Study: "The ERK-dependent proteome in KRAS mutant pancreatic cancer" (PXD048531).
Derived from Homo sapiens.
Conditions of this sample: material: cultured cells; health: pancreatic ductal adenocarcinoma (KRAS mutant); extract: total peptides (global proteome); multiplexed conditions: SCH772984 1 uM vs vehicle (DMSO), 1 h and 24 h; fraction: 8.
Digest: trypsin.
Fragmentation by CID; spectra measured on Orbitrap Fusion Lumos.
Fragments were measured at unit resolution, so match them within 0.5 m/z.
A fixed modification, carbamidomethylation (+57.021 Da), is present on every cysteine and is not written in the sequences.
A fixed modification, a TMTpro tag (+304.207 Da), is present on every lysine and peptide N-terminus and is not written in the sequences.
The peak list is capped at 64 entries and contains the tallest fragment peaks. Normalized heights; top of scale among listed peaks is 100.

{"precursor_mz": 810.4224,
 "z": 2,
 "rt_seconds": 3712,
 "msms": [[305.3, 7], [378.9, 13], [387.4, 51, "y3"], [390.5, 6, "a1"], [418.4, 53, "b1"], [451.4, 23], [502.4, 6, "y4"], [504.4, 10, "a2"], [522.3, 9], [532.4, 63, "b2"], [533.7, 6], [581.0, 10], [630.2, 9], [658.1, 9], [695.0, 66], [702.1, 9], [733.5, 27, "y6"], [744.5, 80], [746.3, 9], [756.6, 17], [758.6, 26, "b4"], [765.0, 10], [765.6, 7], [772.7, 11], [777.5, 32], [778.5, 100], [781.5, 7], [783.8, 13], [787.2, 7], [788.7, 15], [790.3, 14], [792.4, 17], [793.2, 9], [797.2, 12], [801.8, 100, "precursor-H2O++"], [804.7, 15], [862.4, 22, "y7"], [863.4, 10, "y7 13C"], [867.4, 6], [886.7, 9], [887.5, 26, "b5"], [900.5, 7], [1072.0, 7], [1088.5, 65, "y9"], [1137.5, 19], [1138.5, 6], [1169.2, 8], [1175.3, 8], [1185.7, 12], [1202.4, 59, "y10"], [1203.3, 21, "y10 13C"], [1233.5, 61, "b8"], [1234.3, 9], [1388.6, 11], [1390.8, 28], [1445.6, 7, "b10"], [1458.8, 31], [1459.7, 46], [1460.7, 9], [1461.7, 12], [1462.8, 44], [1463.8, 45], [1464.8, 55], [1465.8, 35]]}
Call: LNPEECADVLR [very strong]
Modifications: only the fixed ones
Theoretical neutral mass: 1618.8309 Da
Error: -0.4 ppm
Explained intensity: 39%
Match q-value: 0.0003
Taxon: Homo sapiens
Neutral mass: 1618.830 Da
Order not fixed by the main ion series: P3-E4, C6-A7, V9-L10